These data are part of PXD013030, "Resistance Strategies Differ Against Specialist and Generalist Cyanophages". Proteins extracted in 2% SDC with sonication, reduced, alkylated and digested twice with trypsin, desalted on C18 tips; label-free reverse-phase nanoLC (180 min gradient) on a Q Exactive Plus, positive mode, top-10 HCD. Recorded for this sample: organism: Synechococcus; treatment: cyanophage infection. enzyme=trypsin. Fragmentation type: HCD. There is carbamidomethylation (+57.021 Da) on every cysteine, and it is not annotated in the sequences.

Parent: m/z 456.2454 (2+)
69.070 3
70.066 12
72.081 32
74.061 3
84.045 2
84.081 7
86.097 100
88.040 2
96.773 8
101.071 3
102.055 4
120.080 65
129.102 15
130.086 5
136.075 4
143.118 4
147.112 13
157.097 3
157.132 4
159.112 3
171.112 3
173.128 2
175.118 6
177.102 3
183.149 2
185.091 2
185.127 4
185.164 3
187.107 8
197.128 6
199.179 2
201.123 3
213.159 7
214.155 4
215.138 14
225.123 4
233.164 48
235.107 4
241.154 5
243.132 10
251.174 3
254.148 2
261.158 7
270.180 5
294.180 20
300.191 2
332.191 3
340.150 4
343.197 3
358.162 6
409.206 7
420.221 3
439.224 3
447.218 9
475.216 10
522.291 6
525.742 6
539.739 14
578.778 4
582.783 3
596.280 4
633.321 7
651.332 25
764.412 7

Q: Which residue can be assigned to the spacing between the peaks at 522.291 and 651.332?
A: Taking the difference yields 129.041, in agreement with glutamate (E), residue mass 129.043.

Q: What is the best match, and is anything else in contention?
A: FIELN[Deamidated]FK (prob. 0.99)

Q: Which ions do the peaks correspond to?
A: y1 = 147.112, y2 = 294.180, y3 = 409.206, y4 = 522.291, y5 = 651.332, y6 = 764.412, b2 = 261.158, y1-H2O = 129.102, y1-NH3 = 130.086, y5-H2O = 633.321, a2 = 233.164, internal-IE-CO = 215.138, internal-IE-H2O = 225.123, internal-IE = 243.132, internal-ELN[Deamidated]-H2O = 340.150, internal-ELN[Deamidated] = 358.162, imm E-H2O = 84.045, imm K-NH3 = 84.081, imm L/I = 86.097, imm E = 102.055, imm F = 120.080

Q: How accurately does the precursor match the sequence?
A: Expected m/z 456.2473; deviation -4.1 ppm.